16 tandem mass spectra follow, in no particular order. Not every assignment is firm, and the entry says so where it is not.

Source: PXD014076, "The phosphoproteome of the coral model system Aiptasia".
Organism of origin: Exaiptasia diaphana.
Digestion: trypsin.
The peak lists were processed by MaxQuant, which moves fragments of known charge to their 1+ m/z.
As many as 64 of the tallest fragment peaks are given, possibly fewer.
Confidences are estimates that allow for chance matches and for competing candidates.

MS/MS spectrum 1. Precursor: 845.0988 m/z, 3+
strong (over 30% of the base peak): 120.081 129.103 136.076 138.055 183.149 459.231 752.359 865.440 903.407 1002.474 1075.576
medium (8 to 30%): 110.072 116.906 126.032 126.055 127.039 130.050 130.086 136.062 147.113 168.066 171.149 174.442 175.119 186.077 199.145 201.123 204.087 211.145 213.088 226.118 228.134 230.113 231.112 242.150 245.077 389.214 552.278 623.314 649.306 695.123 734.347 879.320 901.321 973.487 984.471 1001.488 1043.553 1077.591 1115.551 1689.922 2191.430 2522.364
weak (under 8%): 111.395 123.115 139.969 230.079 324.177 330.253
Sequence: KSGGSLEDQ[Deamidated]VIQTNPILEAYGNAK (confidence 80%); alternatively anything else (confidence 20%)
Interpreted peaks: 129.10 = y1-H2O | 130.09 = y1-NH3 | 136.08 = Imm-Y | 147.11 = y1 | 183.15 = int(PI-CO) | 201.12 = y2-NH3 | 211.15 = int(PI) | 230.11 = int(QT) | 242.15 = int(IQ) | 245.08 = int(ED) | 389.21 = y4 | 552.28 = y5 | 623.31 = y6 | 734.35 = y7-H2O | 752.36 = y7 | 865.44 = y8 | 903.41 = b9 | 984.47 = b10-H2O | 1002.47 = b10 | 1075.58 = y10 | 1115.55 = b11

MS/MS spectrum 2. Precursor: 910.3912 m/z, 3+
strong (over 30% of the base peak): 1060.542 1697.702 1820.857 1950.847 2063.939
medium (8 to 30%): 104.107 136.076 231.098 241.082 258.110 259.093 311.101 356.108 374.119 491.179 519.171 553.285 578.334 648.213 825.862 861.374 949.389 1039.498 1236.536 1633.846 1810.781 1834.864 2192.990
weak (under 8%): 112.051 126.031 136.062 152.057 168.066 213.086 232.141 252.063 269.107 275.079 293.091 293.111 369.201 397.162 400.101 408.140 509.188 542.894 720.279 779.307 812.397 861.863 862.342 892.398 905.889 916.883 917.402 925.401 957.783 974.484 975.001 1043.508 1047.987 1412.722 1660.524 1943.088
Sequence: EEDYELTQAEIESGSVGATS[Phospho]PSHGR (confidence 95%)
Modifications: phosphorylation on S20
Cleavage: one end was not made by the enzyme
Interpreted peaks: 136.08 = Imm-Y | 231.10 = a2 | 232.14 = y2 | 241.08 = b2-H2O | 259.09 = b2 | 293.11 = int(YE) | 356.11 = b3-H2O | 369.20 = y3 | 374.12 = b3 | 408.14 = int(EDY) | 519.17 = b4-H2O | 553.29 = y5 | 648.21 = b5-H2O | 720.28 = y6 | 779.31 = b6 | 812.40 = y17-H3PO4^2 | 825.86 = y16^2 | 861.37 = y17^2 | 862.34 = b7-H2O | 916.88 = y18-NH3^2 | 925.40 = y18^2 | 949.39 = y9 | 1047.99 = y21-H3PO4^2 | 1950.85 = y19 | 2063.94 = y20 | 2192.99 = y21

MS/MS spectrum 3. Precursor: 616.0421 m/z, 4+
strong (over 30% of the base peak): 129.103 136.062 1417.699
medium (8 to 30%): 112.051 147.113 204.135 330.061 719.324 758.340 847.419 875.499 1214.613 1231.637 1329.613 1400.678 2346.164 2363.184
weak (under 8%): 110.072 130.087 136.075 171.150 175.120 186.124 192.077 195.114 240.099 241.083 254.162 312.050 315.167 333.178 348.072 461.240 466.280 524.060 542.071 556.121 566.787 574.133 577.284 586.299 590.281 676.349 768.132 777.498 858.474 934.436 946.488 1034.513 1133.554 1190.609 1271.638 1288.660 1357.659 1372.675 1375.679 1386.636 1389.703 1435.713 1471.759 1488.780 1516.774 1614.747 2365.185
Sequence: RPRPRPDS[Phospho]ATN[Deamidated]GEVKEEQEGK (confidence 90%)
Modifications: phosphorylation on S8 and deamidation on N11
Interpreted peaks: 129.10 = y1-H2O | 130.09 = y1-NH3 | 147.11 = y1 | 186.12 = y2-H2O | 204.14 = y2 | 254.16 = b2 | 315.17 = y3-H2O | 333.18 = y3 | 461.24 = y4 | 590.28 = y5 | 719.32 = y6 | 758.34 = b13^2 | 847.42 = y7 | 858.47 = b7-NH3 | 875.50 = b7 | 946.49 = y8 | 1231.64 = b11-H3PO4 | 1288.66 = b12-H3PO4 | 1329.61 = b11 | 1386.64 = b12 | 1417.70 = b13-H3PO4 | 1516.77 = b14-H3PO4 | 1614.75 = b14

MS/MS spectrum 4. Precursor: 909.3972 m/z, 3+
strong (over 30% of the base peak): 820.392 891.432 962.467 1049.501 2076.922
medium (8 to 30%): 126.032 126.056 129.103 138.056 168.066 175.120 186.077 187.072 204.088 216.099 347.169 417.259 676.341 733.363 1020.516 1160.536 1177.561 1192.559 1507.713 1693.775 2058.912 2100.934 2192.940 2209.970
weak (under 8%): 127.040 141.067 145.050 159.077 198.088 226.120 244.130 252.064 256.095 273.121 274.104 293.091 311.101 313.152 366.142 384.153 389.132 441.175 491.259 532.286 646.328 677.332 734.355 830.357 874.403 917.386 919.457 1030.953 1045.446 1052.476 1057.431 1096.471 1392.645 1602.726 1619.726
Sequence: GESDKPSESQSSN[Deamidated]SQQSAASSNDNKR (confidence 80%); alternatively anything else (confidence 20%)
Interpreted peaks: 159.08 = a2 | 175.12 = y1 | 187.07 = b2 | 198.09 = int(SQ-H2O) | 216.10 = int(SQ) | 244.13 = int(DK) | 256.10 = b3-H2O | 274.10 = b3 | 389.13 = b4 | 417.26 = y3 | 532.29 = y4 | 646.33 = y5 | 733.36 = y6 | 820.39 = y7 | 830.36 = b8 | 874.40 = y8-NH3 | 891.43 = y8 | 917.39 = b9 | 962.47 = y9 | 1045.45 = b10 | 1049.50 = y10 | 1096.47 = y21-H2O^2 | 1160.54 = y11-NH3 | 1177.56 = y11 | 1392.65 = y13 | 2192.94 = y21-NH3 | 2209.97 = y21

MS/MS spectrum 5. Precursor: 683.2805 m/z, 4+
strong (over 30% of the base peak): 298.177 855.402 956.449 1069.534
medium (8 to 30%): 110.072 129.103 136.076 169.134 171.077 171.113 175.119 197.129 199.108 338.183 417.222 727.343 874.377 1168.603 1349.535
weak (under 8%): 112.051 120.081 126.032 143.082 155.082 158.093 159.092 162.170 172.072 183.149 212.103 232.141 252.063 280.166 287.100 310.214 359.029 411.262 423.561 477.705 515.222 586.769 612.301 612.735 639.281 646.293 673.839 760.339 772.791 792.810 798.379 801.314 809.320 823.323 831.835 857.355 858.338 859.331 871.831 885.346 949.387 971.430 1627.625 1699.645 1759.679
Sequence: not identified

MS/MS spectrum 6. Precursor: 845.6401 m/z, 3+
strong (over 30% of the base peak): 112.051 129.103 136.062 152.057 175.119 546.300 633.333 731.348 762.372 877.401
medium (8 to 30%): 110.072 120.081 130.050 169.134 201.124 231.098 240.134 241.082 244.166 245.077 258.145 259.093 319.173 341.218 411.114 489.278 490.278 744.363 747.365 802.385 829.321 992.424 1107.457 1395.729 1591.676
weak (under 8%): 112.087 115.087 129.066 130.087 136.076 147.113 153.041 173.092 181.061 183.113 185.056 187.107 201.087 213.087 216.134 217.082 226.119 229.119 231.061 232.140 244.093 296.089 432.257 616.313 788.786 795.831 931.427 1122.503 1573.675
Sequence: VSFRGS[Phospho]DAES[Phospho]DDDDDESGGLSGR at M+2 (confidence 98%)
Modifications: phosphorylation on S6 and phosphorylation on S10
Interpreted peaks: 112.09 = Imm-R-NH3 | 120.08 = Imm-F | 173.09 = int(AE-CO) | 175.12 = y1 | 183.11 = int(LS-H2O) | 187.11 = b2 | 201.09 = int(AE) | 201.12 = int(LS) | 217.08 = int(ES) | 231.06 = int(DD) | 232.14 = y2 | 240.13 = int(GLS-H2O) | 245.08 = int(DE) | 258.15 = int(GLS) | 319.17 = y3 | 432.26 = y4 | 489.28 = y5 | 490.28 = b4 | 546.30 = y6 | 633.33 = y7 | 731.35 = b7-H3PO4 | 744.36 = y8-H2O | 762.37 = y8 | 802.39 = b8-H3PO4 | 829.32 = b7 | 877.40 = y9 | 931.43 = b9-H3PO4 | 992.42 = y10 | 1107.46 = y11

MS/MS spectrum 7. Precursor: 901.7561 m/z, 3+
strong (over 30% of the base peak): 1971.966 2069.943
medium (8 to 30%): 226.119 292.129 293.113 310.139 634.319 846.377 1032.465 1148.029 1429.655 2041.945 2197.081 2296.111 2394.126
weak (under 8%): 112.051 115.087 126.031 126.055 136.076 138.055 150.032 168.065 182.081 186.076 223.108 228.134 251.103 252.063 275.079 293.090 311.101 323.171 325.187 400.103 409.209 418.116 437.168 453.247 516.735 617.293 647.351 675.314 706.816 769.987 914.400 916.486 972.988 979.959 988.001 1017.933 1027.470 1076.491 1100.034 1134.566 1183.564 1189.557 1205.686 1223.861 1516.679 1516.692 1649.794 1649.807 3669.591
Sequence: SYGEPIRIPSQQSHS[Phospho]PPQPQVQY (confidence 75%); alternatively SYGEPIRIPSQQS[Phospho]HSPPQPQVQY (confidence 10%); alternatively SYGEPIRIPS[Phospho]QQSHSPPQPQVQY (confidence 5%)
Interpreted peaks (best match): 136.08 = Imm-Y | 182.08 = y1 | 223.11 = a2 | 226.12 = int(PQ) | 228.13 = int(QV) | 251.10 = b2 | 292.13 = y2-H2O | 293.11 = y2-NH3 | 310.14 = y2 | 323.17 = int(PPQ) | 325.19 = int(PQV) | 409.21 = y3 | 437.17 = b4 | 453.25 = int(QPQV) | 617.29 = y5-NH3 | 634.32 = y5 | 647.35 = int(PPQPQV) | 914.40 = b16-NH3^2 | 916.49 = b8 | 1148.03 = b20^2 | 1189.56 = y20-H2O^2 | 1649.81 = b15-H3PO4 | 1971.97 = b18-H3PO4 | 2041.95 = a18 | 2069.94 = b18 | 2197.08 = b20-H3PO4 | 2394.13 = b21

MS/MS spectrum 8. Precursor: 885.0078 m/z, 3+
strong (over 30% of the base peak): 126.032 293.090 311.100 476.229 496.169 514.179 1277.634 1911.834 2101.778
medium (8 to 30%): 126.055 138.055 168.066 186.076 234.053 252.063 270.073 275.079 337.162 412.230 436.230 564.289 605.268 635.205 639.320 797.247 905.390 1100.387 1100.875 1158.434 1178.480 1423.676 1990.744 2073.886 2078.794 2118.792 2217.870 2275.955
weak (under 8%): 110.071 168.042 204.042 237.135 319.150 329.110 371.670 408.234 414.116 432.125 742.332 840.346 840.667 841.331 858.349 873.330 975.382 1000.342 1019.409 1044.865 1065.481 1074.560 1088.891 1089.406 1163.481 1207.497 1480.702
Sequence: AQHVQGNDQNDS[Phospho]DEEYHEP[Oxidation]GMR at M+1 (confidence 80%); alternatively AQHVQGNDQNDS[Phospho]DEEYHEPGM[Oxidation]R at M+1 (confidence 10%)
Interpreted peaks (best match): 110.07 = Imm-H | 319.15 = b3-H2O | 337.16 = b3 | 371.67 = y6^2 | 408.23 = a4 | 436.23 = b4 | 476.23 = y4 | 564.29 = b5 | 605.27 = y5 | 742.33 = y6 | 905.39 = y7 | 975.38 = b17-H3PO4^2 | 1044.87 = y17^2 | 1088.89 = b18^2 | 1100.39 = y18-NH3^2 | 1158.43 = y19^2 | 1163.48 = y9 | 1207.50 = b11 | 1990.74 = y17-H3PO4 | 2078.79 = b18-H3PO4 | 2118.79 = y18-H3PO4 | 2217.87 = y19-H3PO4

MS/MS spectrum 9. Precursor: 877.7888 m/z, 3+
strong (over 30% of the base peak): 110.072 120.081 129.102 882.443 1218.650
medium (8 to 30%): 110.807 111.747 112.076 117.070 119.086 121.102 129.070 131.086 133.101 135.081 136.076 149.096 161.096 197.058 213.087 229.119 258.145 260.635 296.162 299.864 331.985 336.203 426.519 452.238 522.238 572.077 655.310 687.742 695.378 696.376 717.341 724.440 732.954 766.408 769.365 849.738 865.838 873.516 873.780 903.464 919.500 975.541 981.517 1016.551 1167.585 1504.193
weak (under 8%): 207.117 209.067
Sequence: VVHDNFGIVEGLMTTIHAFTATQK at M+2 (confidence 90%)
Modifications: none
Interpreted peaks: 110.07 = Imm-H | 120.08 = Imm-F | 129.10 = y1-H2O | 229.12 = int(VE) | 258.15 = y2-NH3 | 336.20 = b3 | 452.24 = y8^2 | 695.38 = y6 | 696.38 = y6+i | 766.41 = y7 | 769.37 = b7 | 882.44 = b8 | 903.46 = y8 | 981.52 = b9 | 1016.55 = y9 | 1167.59 = b11 | 1218.65 = y11

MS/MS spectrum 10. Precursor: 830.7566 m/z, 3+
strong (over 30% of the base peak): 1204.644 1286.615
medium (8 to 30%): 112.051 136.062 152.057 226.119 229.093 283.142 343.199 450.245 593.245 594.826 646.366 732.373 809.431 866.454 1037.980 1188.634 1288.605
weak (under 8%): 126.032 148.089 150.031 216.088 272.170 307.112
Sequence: HGGVVPVYGPQLPPAVSQ[Deamidated]LPGS[Phospho]PR (confidence 90%)
Modifications: deamidation on Q18 and phosphorylation on S22
Interpreted peaks: 226.12 = int(PQ) | 272.17 = y2 | 283.14 = int(GPQ) | 450.25 = b5 | 593.25 = y5 | 594.83 = y12-H3PO4^2 | 646.37 = b7 | 809.43 = b8 | 866.45 = b9 | 1188.63 = y12-H3PO4 | 1204.64 = b12 | 1286.62 = y12

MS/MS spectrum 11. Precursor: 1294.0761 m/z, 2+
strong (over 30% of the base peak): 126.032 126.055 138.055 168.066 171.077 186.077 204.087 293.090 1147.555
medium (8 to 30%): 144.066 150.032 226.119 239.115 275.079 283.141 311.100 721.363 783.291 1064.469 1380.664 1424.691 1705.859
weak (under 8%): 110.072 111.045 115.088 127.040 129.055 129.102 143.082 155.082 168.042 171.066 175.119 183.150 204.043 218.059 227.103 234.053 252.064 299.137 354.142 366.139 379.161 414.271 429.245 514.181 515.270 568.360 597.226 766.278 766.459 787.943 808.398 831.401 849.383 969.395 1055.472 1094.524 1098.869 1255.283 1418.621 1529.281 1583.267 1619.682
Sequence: THDENGEPLAPPT[Phospho]PNQSPQSSFR at M+1 (confidence 85%); alternatively anything else (confidence 15%)
Modifications: phosphorylation on T13
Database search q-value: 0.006
Interpreted peaks: 110.07 = Imm-H | 175.12 = y1 | 239.12 = b2 | 354.14 = b3 | 597.23 = b5 | 721.36 = y6 | 783.29 = b7 | 808.40 = y7 | 1064.47 = b10 | 1147.56 = y10 | 1424.69 = y13-H3PO4 | 1705.86 = y16-H3PO4

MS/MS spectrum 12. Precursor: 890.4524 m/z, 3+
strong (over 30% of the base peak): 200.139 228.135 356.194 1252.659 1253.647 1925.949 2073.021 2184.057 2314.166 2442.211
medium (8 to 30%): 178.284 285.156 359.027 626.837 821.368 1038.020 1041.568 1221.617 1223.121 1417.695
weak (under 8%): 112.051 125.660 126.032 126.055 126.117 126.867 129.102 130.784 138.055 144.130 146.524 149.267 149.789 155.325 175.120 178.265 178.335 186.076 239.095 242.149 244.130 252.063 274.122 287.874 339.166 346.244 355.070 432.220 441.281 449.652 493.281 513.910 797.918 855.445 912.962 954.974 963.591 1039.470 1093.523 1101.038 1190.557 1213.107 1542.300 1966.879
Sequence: NLGALQFTN[Deamidated]DDKVPNGPTLQIGNNK (confidence 98%)
Modifications: deamidation on N9
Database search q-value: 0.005
Interpreted peaks: 129.10 = y1-H2O | 200.14 = a2 | 228.14 = b2 | 242.15 = int(LQ) | 244.13 = y2-NH3 | 285.16 = b3 | 339.17 = b4-NH3 | 356.19 = b4 | 432.22 = y4 | 626.84 = y12^2 | 855.45 = y16^2 | 912.96 = y17^2 | 954.97 = y18-NH3^2 | 1041.57 = y10 | 1101.04 = y20^2 | 1213.11 = y23-NH3^2 | 1221.62 = y23^2 | 1252.66 = y12 | 1417.70 = b13 | 1925.95 = y18 | 2073.02 = y19 | 2184.06 = y20-NH3 | 2314.17 = y21 | 2442.21 = y23

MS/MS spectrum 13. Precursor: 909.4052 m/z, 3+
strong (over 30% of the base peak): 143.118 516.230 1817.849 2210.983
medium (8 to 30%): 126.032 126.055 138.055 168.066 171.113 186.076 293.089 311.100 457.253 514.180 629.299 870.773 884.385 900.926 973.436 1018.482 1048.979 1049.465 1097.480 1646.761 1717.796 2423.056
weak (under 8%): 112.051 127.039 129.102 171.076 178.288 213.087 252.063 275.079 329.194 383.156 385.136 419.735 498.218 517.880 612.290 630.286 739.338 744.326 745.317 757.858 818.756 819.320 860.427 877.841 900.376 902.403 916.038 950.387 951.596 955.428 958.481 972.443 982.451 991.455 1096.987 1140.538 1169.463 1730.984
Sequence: RPNVENGNHPTSQTNATYDNPDN[Deamidated]GL (confidence 70%); alternatively anything else (confidence 30%)
Interpreted peaks: 171.11 = y2-H2O | 213.09 = int(PD) | 385.14 = int(PDN[Deamidated]G) | 498.22 = y5-H2O | 516.23 = y5 | 757.86 = b14-H2O^2 | 900.93 = b17-H2O^2 | 982.45 = b18-H2O^2 | 991.46 = b18^2 | 1018.48 = b9 | 1048.98 = b19^2 | 1096.99 = b20-H2O^2 | 1097.48 = b20-NH3^2 | 1646.76 = b15 | 1717.80 = b16 | 2210.98 = b20 | 2423.06 = b22

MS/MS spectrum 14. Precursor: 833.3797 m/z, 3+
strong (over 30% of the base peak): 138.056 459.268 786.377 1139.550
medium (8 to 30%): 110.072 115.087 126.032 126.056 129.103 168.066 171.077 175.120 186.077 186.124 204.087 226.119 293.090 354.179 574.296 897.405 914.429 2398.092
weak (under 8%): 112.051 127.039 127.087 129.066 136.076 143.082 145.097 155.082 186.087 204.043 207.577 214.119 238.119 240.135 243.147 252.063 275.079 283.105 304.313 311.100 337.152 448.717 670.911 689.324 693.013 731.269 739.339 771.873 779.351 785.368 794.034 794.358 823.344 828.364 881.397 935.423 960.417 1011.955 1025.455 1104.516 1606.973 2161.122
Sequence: EKEDMNVNVN[Deamidated]GQPQQPDDGINR (confidence 85%); alternatively anything else (confidence 15%)
Modifications: deamidation on N10
Interpreted peaks: 175.12 = y1 | 186.09 = int(GQ) | 186.12 = int(NV-CO) | 214.12 = int(NV) | 226.12 = int(QP) | 240.14 = b2-H2O | 354.18 = int(QPQ) | 448.72 = y8-H2O^2 | 459.27 = y4 | 574.30 = y5 | 689.32 = y6 | 786.38 = y7 | 828.36 = b7-H2O | 897.41 = y8-NH3 | 914.43 = y8 | 960.42 = b8 | 1139.55 = y10

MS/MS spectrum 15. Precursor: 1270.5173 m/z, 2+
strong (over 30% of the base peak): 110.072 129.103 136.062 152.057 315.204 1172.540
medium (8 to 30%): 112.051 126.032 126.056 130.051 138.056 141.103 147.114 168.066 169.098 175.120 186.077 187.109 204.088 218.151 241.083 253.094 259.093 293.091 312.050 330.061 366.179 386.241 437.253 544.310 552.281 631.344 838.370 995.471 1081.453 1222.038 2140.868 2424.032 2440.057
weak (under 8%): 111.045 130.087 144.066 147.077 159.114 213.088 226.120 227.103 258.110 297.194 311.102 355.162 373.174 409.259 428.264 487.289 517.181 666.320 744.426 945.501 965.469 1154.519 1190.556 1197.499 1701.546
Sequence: SVIHDNGDENDS[Phospho]DDSNISGTAPAK at M+2 (confidence 98%)
Modifications: phosphorylation on S12
Interpreted peaks: 110.07 = Imm-H | 129.10 = y1-H2O | 130.09 = y1-NH3 | 147.11 = y1 | 159.11 = a2 | 169.10 = b2-H2O | 187.11 = b2 | 218.15 = y2 | 297.19 = y3-H2O | 315.20 = y3 | 366.18 = int(IHD) | 386.24 = y4 | 409.26 = a4 | 437.25 = b4 | 487.29 = y5 | 544.31 = y6 | 552.28 = b5 | 631.34 = y7 | 666.32 = b6 | 744.43 = y8 | 838.37 = b8 | 945.50 = y10 | 1081.45 = b10 | 2140.87 = y21-H3PO4

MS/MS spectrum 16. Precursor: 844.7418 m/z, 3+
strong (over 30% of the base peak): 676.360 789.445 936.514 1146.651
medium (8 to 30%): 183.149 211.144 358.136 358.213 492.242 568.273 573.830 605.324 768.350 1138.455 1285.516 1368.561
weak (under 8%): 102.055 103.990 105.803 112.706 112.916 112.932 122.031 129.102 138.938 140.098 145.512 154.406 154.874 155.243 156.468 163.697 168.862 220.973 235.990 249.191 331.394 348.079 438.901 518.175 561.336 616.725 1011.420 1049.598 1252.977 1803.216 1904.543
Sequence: N[Deamidated]GANPLAEDDTGETPLFIAISSGNK (confidence 85%); alternatively NGAN[Deamidated]PLAEDDTGETPLFIAISSGNK (confidence 5%)
Modifications: deamidation on N1
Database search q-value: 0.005
Interpreted peaks (best match): 102.06 = Imm-E | 129.10 = y1-H2O | 183.15 = int(PL-CO) | 211.14 = int(PL) | 358.14 = b4 | 358.21 = int(PLF) | 492.24 = y5 | 568.27 = b6 | 573.83 = y11^2 | 605.32 = y6 | 676.36 = y7 | 768.35 = b8 | 789.45 = y8 | 936.51 = y9 | 1049.60 = y10 | 1138.46 = b12-H2O | 1146.65 = y11 | 1285.52 = b13 | 1368.56 = b14-H2O